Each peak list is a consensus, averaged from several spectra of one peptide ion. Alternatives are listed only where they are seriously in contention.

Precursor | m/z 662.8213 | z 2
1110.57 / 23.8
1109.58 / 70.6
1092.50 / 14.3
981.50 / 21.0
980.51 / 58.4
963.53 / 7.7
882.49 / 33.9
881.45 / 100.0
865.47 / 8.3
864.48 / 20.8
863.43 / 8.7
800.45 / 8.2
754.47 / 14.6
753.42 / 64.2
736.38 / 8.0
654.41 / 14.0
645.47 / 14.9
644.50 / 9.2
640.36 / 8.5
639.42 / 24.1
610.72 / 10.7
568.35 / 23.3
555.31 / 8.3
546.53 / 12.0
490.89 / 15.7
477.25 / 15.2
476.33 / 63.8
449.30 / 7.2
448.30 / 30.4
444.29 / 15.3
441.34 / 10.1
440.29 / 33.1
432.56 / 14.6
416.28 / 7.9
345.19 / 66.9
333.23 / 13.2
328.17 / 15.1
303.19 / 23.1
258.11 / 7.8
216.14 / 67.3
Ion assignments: 303.19 [y2]; 440.29 [y3]; 568.35 [y4]; 639.42 [y5]; 753.42 [y6]; 881.45 [y7]; 980.51 [y8]; 490.89 [y8(2+)]; 1109.58 [y9]; 216.14 [b2]; 345.19 [b3]; 444.29 [b4]; 736.38 [y6-17]; 863.43 [y7-18]; 864.48 [y7-17]; 963.53 [y8-17]; 1092.50 [y9-17]; 546.53 [y9-18(2+)]; 328.17 [b3-17]; 416.28 [a4]; 555.31 [b5-17 or y9(2+)]; 441.34 [y3 M+1]; 640.36 [y5 M+1]; 754.47 [y6 M+1]; 865.47 [y7-17 M+1]; 882.49 [y7 M+1]; 981.50 [y8 M+1]; 1110.57 [y9 M+1]
Call: SQEVQNAQHQR
Conf.: 0.99
Intensity explained: 79%
Bonds covered: 8 of 10
Source protein: Cell division protein ZapB (zapB, P0AF36)
Location: 40-50
Protein's organism: Escherichia coli

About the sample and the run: Organism(s): Escherichia coli. Fragmentation was carried out by HCD. Fragments were measured at unit resolution, so match them within 0.5 m/z.